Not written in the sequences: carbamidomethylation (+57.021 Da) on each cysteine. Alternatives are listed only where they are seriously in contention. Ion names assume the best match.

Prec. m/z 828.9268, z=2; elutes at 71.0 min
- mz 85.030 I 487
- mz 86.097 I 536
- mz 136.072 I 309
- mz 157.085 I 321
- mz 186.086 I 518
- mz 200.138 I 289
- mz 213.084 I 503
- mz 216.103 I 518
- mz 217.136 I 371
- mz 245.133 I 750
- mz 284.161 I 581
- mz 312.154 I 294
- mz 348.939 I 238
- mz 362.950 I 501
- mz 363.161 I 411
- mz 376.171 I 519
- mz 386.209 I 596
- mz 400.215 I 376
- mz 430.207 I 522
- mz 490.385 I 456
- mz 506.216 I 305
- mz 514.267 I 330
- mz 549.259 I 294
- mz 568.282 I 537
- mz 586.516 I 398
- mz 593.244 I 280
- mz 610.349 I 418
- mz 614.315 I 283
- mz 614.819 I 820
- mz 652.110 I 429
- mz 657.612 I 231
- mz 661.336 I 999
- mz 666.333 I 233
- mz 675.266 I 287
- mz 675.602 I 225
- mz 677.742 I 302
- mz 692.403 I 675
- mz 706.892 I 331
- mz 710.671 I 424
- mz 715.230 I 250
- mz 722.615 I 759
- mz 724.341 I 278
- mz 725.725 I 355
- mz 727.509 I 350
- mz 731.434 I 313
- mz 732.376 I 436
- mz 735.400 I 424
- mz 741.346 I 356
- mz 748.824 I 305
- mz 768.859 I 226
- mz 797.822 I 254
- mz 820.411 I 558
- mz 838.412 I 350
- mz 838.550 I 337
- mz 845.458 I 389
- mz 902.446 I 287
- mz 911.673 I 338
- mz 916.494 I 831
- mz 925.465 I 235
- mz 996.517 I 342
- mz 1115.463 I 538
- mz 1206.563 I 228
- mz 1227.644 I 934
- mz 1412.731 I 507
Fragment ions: 386.209 (y3 +NPR), 514.267 (y4 +Q), 661.336 (y5 +F), 732.376 (y6 +A), 845.458 (y7 +L), 916.494 (y8 +A), 1227.644 (y11 +PDV), 614.315 (y11^2+), 1412.731 (y13 +AN), 245.133 (b2 +IM), 430.207 (b4 +AN), 741.346 (b7 +PDV), 925.465 (b9 +AL), 996.517 (b10 +A), 724.341 (b7-NH3), 217.136 (a2), 820.411 (p-NH3^2+), 312.154 (int(PDV)), 86.097 (imm(L/I))
Assignment: IMANPDVALAFQNPR
How sure: almost certain, 99%
Runners-up: none close
Modified residues: none
Calculated monoisotopic mass: 1655.8454 Da
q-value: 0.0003
Order not fixed by the main ion series: I1-M2, A3-N4, P5-V7, N13-R15

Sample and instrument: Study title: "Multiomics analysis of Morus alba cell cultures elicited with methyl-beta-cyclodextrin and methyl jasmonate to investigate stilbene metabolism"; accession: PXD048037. This one is from Morus alba. Recorded for this sample: material: suspension culture cells; extract: total protein, phenol extraction, tryptic digest. The proteins underwent trypsin digestion. Spectra were recorded on 6550 iFunnel Q-TOF LC/MS using CID fragmentation.